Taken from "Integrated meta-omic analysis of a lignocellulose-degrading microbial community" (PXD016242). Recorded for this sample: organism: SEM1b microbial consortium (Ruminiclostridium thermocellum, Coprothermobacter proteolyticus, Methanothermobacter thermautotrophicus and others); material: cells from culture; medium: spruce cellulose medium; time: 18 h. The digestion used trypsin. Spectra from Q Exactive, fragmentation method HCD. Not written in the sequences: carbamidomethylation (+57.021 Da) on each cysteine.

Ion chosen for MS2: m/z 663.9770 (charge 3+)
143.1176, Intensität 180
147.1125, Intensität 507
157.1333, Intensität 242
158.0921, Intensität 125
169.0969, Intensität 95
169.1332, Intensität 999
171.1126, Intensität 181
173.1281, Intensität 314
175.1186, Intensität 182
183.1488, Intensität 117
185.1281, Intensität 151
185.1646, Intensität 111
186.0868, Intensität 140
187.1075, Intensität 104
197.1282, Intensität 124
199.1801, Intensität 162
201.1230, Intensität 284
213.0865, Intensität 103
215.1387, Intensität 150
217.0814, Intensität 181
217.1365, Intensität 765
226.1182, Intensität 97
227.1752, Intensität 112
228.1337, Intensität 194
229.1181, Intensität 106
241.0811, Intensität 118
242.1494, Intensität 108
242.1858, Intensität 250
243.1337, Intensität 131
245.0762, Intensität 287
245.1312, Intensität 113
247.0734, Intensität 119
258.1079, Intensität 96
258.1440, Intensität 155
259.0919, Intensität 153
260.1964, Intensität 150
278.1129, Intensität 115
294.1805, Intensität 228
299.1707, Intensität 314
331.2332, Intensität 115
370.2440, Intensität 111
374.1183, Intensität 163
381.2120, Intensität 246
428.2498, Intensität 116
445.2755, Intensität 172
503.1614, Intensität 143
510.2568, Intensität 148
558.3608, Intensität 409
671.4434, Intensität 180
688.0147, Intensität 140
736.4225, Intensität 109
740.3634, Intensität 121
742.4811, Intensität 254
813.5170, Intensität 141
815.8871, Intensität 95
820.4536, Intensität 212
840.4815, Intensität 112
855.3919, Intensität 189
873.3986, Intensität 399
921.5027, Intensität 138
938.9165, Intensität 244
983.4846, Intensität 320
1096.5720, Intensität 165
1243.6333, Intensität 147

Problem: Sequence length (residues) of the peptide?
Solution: Peptide length = 16 residues.

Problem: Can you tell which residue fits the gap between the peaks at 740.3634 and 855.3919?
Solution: The gap is 115.0285, which matches aspartate (D), residue mass 115.0269.

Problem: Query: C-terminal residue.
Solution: That is lysine (K).

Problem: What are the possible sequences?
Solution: IMDEEEFLKDMVESFK, probability 0.99

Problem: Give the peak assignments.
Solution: 147.1125 y1; 294.1805 y2; 381.2120 y3; 510.2568 y4; 740.3634 y6; 855.3919 y7; 983.4846 y8; 1096.5720 y9; 1243.6333 y10; 815.8871 y13(2+); 873.3986 y14(2+); 938.9165 y15(2+); 245.1312 b2; 217.1365 a2; 374.1183 DEE internal; 503.1614 DEEE internal

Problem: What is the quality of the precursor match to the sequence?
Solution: Calculation gives m/z 663.9776, hence an error of -1.0 ppm.

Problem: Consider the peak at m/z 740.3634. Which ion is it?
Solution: Peak m/z 740.3634 -> y6: the last 6 residues (MVESFK), charge 1+.

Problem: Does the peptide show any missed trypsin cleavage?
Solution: The number of missed sites is 1: after K9.

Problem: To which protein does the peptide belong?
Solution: Pyruvate/ketoisovalerate oxidoreductase, gamma subunit (Cthe_2390, A3DI13, Acetivibrio thermocellus), residues 150 to 165.